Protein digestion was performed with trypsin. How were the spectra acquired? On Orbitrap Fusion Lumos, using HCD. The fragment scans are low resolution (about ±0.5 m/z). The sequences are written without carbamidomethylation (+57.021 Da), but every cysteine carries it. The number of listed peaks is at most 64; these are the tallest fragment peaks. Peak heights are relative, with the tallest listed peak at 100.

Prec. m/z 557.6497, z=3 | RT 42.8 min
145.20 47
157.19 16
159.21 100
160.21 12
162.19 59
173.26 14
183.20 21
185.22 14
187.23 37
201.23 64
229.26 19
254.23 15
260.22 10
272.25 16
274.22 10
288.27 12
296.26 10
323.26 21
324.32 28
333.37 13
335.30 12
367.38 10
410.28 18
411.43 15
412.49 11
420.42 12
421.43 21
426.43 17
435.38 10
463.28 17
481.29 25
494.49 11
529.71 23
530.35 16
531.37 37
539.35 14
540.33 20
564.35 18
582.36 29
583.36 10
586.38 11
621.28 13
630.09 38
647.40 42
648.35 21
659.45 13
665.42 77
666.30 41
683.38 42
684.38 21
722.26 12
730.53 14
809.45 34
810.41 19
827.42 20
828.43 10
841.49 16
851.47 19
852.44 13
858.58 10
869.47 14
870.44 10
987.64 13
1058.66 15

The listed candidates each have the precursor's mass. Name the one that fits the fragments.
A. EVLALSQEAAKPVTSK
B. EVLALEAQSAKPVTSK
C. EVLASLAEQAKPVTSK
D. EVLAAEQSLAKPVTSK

Candidate C, EVLASLAEQAKPVTSK.

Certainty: 99%
Ion assignments:
201.23,a2
229.26,b2
335.30,y3
494.49,y9++
529.71,y10++
531.37,y5
586.38,y11++
630.09,y12++
659.45,y6
665.42,y13++
722.26,y14++
730.53,y7
858.58,y8
987.64,y9
1058.66,y10